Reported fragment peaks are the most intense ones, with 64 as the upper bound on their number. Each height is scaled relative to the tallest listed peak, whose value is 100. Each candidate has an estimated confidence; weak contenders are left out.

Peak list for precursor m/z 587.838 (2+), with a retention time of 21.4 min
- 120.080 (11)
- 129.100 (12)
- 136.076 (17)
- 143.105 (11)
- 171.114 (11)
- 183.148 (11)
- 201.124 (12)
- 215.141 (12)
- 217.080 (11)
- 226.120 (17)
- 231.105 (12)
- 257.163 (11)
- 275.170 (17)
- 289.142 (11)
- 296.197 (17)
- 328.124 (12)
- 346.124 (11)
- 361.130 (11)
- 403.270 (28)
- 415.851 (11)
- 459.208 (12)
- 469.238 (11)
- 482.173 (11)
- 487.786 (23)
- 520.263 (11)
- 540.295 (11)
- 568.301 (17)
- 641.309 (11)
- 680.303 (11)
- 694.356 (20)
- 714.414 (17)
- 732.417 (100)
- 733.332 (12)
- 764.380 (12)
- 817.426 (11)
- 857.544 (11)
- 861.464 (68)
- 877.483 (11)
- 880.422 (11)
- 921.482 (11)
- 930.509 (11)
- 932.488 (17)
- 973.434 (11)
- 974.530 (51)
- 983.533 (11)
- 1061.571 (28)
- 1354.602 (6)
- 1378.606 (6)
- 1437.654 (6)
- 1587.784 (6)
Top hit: LSLESEIKQK (confidence 0.99)
Chemical formula: C51H91N13O18
Share of listed intensity explained: 43%
Observed mass: 1173.661 Da
Residues whose order the peaks leave open: S5-I7, Q9-K10
Annotation:
- 120.080 (11) ?
- 129.100 (12) y1-H2O
- 136.076 (17) ?
- 143.105 (11) ?
- 171.114 (11) ?
- 183.148 (11) ?
- 201.124 (12) b2
- 215.141 (12) ?
- 217.080 (11) ?
- 226.120 (17) ?
- 231.105 (12) ?
- 257.163 (11) ?
- 275.170 (17) y2
- 289.142 (11) ?
- 296.197 (17) b3-H2O
- 328.124 (12) ?
- 346.124 (11) int ESE
- 361.130 (11) ?
- 403.270 (28) y3
- 415.851 (11) ?
- 459.208 (12) int LESE
- 469.238 (11) ?
- 482.173 (11) ?
- 487.786 (23) y8^2
- 520.263 (11) ?
- 540.295 (11) ?
- 568.301 (17) ?
- 641.309 (11) b6-H2O
- 680.303 (11) ?
- 694.356 (20) ?
- 714.414 (17) y6-H2O
- 732.417 (100) y6
- 733.332 (12) ?
- 764.380 (12) ?
- 817.426 (11) ?
- 857.544 (11) ?
- 861.464 (68) y7
- 877.483 (11) ?
- 880.422 (11) ?
- 921.482 (11) ?
- 930.509 (11) ?
- 932.488 (17) ?
- 973.434 (11) ?
- 974.530 (51) ?
- 983.533 (11) ?
- 1061.571 (28) y9
- 1354.602 (6) ?
- 1378.606 (6) ?
- 1437.654 (6) ?
- 1587.784 (6) ?

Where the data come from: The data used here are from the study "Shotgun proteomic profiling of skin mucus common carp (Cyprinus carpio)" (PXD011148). Organism(s): Cyprinus carpio. Recorded for this sample: material: skin mucus; treatment: Ichthyophthirius multifiliis exposure by cohabitation; time: 9 days post-exposure; group: exposed 9 days. Protein digestion was performed with trypsin. MS instrument: TripleTOF 5600.